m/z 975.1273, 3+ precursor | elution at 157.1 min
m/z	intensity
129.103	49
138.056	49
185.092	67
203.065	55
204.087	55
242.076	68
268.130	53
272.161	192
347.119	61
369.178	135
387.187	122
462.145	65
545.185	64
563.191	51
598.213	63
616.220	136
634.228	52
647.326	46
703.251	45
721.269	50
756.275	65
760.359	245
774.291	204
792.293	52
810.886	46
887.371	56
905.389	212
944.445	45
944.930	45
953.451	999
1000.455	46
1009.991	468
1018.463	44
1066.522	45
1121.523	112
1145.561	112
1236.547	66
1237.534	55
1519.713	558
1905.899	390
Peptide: DSGSDTASAIIPSTTPSVDSDDESVVKDK
Confidence: 90%
Modified residues: none; Molecular formula: C119H195N31O54; Precursor error: +4.6 ppm; Share of listed intensity explained: 90%; Source protein: Rab11 family-interacting protein 1 (RAB11FIP1, Q6WKZ4); Observed mass: 2922.360 Da; Order not shown by the fragments: D1-S2, G3-S4, P12-T14, P16-V18, S20-K29
Fragment assignments:
129.103	49	y(1)-H2O
138.056	49	none
185.092	67	PS internal
203.065	55	b(2)
204.087	55	none
242.076	68	b(3)-H2O
268.130	53	none
272.161	192	SAI internal
347.119	61	b(4)
369.178	135	none
387.187	122	PSTT internal
462.145	65	b(5)
545.185	64	b(6)-H2O
563.191	51	b(6)
598.213	63	none
616.220	136	b(7)-H2O
634.228	52	b(7)
647.326	46	none
703.251	45	b(8)-H2O
721.269	50	b(8)
756.275	65	none
760.359	245	y(14)^2+
774.291	204	b(9)-H2O
792.293	52	b(9)
810.886	46	y(15)^2+
887.371	56	b(10)-H2O
905.389	212	b(10)
944.445	45	y(18)-H2O^2+
944.930	45	y(18)-NH3^2+
953.451	999	y(18)^2+
1000.455	46	b(11)-H2O
1009.991	468	y(19)^2+
1018.463	44	b(11)
1066.522	45	y(20)^2+
1121.523	112	y(10)
1145.561	112	y(22)^2+
1236.547	66	y(11)
1237.534	55	none
1519.713	558	y(14)
1905.899	390	y(18)

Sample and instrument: The sample under study is from Homo sapiens. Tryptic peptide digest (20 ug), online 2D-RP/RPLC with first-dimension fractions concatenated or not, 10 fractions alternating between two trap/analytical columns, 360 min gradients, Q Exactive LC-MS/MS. Protein digestion was performed with trypsin. The method of fragmentation was HCD.